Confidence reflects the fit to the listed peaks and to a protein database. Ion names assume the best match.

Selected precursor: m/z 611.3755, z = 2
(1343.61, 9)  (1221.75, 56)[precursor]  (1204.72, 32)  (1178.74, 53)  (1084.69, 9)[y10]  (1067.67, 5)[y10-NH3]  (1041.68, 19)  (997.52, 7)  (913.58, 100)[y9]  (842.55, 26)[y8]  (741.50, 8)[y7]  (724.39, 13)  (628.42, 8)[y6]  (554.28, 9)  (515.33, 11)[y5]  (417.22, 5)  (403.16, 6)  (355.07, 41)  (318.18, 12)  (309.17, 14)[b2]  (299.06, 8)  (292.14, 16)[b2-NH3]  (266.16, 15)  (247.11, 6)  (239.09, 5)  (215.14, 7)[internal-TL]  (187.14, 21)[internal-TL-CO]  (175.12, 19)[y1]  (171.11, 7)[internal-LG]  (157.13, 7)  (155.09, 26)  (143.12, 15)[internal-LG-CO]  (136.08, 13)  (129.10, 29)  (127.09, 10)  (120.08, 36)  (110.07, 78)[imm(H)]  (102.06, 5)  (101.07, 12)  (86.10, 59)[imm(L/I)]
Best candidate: HK[+43.0058]ATLLGLGLR - favoured, 80%; alternatively [+43.0058]-HKATLLGLGLR - outside chance, 5%
Too few site-determining ions to place the modification firmly.
Observed mass: 1220.736 Da

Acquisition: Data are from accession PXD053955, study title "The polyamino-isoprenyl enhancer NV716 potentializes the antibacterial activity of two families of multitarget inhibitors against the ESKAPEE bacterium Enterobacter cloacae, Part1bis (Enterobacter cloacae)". The sample is from Enterobacter cloacae. Experimental condition: strain: ATCC 23355; material: cell lysate; extract: streptavidin enrichment of click-labelled proteins. Proteins were proteolysed with trypsin. The data come from Q Exactive Plus. Fragment m/z values are singly charged equivalents where a charge could be assigned, and as recorded otherwise.